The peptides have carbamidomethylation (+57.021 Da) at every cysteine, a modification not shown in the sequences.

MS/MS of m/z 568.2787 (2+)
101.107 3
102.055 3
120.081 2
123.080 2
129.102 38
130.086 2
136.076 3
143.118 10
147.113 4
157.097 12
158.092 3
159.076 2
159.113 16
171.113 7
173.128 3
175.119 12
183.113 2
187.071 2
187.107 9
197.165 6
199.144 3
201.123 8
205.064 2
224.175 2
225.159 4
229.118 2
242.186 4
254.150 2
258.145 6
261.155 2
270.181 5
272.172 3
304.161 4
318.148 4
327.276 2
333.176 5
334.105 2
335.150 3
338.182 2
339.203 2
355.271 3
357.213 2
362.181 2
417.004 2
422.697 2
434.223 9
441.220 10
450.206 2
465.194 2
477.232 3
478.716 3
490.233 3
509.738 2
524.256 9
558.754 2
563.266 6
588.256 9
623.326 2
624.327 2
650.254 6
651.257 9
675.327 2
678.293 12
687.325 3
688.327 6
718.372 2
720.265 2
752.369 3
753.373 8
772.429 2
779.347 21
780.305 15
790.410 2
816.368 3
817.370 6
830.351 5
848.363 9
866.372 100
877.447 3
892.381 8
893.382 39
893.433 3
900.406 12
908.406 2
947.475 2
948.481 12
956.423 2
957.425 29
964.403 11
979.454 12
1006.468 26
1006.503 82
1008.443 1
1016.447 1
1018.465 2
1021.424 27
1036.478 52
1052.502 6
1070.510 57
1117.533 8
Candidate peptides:
1. VGISTDETGEK	almost certain
Mods: none; Calculated monoisotopic mass: 1134.5404 Da; Precursor mass error: +2.1 ppm; Share of listed intensity explained: 35%; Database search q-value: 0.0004; Observed mass: 1134.543 Da
What each peak is:
147.113 → y1
333.176 → y3
434.223 → y4
563.266 → y5
678.293 → y6
779.347 → y7
866.372 → y8
979.454 → y9
490.233 → y9++
1036.478 → y10
157.097 → b2
270.181 → b3
357.213 → b4
130.086 → y1-NH3
258.145 → y2-H2O
848.363 → y8-H2O
1018.465 → y10-H2O
509.738 → y10-H2O++
339.203 → b4-H2O
129.102 → a2
242.186 → a3
101.107 → immonium K
102.055 → immonium E

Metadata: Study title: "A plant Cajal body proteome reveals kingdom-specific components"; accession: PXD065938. The sample material stems from Nicotiana benthamiana. The sample: material: leaf nuclear fractions and isolated Cajal bodies; extract: fluorescence-activated sorted nuclei and particles, crosslink reversed; method: label-free, Orbitrap Exploris 480, top20 HCD; pooled peak list. Digestion was done with trypsin. Fragment m/z values are singly charged equivalents where a charge could be assigned, and as recorded otherwise.